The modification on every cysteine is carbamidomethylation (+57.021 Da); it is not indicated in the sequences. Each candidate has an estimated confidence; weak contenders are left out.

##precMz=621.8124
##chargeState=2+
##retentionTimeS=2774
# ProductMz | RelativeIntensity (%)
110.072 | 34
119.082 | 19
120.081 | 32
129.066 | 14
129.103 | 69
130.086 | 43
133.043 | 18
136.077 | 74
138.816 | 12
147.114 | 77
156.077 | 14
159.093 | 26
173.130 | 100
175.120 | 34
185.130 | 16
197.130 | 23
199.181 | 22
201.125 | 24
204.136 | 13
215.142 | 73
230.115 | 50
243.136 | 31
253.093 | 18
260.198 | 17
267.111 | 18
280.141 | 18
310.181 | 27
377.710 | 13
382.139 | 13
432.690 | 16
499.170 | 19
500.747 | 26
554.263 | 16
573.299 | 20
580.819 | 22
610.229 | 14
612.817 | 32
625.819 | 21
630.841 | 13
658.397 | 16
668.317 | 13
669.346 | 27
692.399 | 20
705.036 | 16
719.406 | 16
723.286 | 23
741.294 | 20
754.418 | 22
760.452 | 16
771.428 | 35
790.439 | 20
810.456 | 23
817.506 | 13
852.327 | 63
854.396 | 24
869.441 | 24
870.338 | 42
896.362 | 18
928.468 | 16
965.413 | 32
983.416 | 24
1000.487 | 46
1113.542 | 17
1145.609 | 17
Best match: ELMDHDEIIK
Reliability: high, 99%
Monoisotopic mass: 1241.5962 Da
Matched intensity: 40%
Backbone bonds with an ion: 7 of 9
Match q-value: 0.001
Precursor neutral mass: 1241.610 Da
Matched peaks:
m/z 110.07: imm. H
m/z 129.10: y1-18
m/z 130.09: y1-17
m/z 147.11: y1
m/z 215.14: a2
m/z 243.14: b2
m/z 260.20: y2
m/z 377.71: y6^2
m/z 382.14: HDE internal
m/z 500.75: y8^2
m/z 723.29: b6-18
m/z 741.29: b6
m/z 754.42: y6
m/z 852.33: b7-18
m/z 869.44: y7
m/z 870.34: b7
m/z 965.41: b8-18
m/z 983.42: b8
m/z 1000.49: y8

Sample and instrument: Proteins were proteolysed with trypsin. Spectra were recorded on Orbitrap Fusion Lumos using HCD fragmentation.